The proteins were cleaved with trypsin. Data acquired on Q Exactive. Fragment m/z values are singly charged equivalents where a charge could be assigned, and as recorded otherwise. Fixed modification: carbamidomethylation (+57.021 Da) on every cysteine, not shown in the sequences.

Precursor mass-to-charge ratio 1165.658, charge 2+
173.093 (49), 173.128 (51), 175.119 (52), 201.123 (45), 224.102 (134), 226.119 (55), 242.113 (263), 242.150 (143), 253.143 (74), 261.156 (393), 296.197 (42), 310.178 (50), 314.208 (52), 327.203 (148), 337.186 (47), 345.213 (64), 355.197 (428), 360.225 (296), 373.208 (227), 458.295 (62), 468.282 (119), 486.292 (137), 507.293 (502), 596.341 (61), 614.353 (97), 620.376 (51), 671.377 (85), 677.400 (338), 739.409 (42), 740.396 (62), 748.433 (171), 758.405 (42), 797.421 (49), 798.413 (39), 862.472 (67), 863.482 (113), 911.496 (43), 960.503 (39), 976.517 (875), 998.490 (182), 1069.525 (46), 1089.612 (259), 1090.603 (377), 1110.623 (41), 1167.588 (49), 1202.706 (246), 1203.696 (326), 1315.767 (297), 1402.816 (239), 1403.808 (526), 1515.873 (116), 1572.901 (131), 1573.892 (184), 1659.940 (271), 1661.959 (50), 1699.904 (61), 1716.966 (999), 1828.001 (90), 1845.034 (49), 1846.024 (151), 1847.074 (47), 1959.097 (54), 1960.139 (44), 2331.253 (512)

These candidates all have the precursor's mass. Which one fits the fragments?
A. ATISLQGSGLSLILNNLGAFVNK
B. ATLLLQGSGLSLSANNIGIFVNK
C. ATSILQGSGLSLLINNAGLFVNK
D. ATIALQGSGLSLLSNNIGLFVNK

ATSILQGSGLSLLINNAGLFVNK (C).

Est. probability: 0.99
Assigned peaks: y(17) 1716.97, y(9) 976.52, y(4) 507.29, b(4)-H2O 355.20, y(2) 261.16, y(6) 677.40, y(12) 1315.77, y(3) 360.23, y(16) 1659.94, b(3)-H2O 242.11, y(10) 1089.61, y(11) 1202.71, y(13) 1402.82, b(4) 373.21, y(15) isotope 1573.89, y(7) 748.43, internal LQ 242.15, b(5) 486.29, y(15) 1572.90, b(5)-H2O 468.28, y(14) 1515.87, b(6) 614.35, y(18)-NH3 1828.00, b(7) 671.38, y(8) 862.47, a(4) 345.21, a(5) 458.30, b(8)-H2O 740.40, b(6)-H2O 596.34, internal SIL 314.21, internal SI-CO 173.13, y(5) 620.38, b(2) 173.09, b(9)-H2O 797.42, y(18) 1845.03, internal SI 201.12, b(10)-NH3 911.50, internal SIL-H2O 296.20, b(8) 758.41, b(12)-H2O 1110.62, b(9)-NH3 798.41